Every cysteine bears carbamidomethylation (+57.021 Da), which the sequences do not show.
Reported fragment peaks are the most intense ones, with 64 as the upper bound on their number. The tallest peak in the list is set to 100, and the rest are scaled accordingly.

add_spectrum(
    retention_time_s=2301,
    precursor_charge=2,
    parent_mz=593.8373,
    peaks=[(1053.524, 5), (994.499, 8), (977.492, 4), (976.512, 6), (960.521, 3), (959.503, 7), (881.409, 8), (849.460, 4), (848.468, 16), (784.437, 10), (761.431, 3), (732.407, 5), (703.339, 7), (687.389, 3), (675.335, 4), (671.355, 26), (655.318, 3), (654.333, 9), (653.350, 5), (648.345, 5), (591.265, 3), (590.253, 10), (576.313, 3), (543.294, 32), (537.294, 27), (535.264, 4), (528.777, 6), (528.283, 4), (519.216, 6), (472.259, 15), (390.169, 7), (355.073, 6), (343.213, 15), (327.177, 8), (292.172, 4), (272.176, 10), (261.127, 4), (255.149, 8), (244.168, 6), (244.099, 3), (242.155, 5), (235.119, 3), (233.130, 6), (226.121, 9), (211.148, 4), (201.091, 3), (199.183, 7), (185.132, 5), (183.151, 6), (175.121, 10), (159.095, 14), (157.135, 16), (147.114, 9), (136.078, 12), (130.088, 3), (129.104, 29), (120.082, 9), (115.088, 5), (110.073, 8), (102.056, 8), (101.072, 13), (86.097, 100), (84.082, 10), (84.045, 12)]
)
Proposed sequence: IPQSIIECVK (0.99)
Modifications: only the fixed ones
Calculated monoisotopic mass: 1185.6427 Da
Precursor error: +14.6 ppm
Cleavages seen: 7 of 9
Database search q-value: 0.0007
Source protein: Poly(rC)-binding protein 2 (PCBP2, Q15366)
Taxon: Homo sapiens
Specificity: one end was not made by the enzyme
Order not fixed by the main ion series: E7-V9
Peak annotations: Imm-E-H2O at 84.05, Imm-K-NH3 at 84.08, Imm-L/I at 86.10, Imm-Q at 101.07, Imm-E at 102.06, y1-H2O at 129.10, y1-NH3 at 130.09, y1 at 147.11, a2 at 183.15, b2 at 211.15, y9-H2O++ at 528.28, y9-NH3++ at 528.78, y4 at 535.26, y9++ at 537.29, y5 at 648.35, y6 at 761.43, y7 at 848.47, y8-NH3 at 959.50, y8 at 976.51

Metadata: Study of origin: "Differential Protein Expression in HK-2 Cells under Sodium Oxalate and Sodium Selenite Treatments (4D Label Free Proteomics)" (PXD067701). The biological material was derived from Homo sapiens. Conditions of this sample: strain: HK-2; material: cells. Cleavage enzyme: trypsin. How were the spectra acquired? On Q Exactive, using HCD.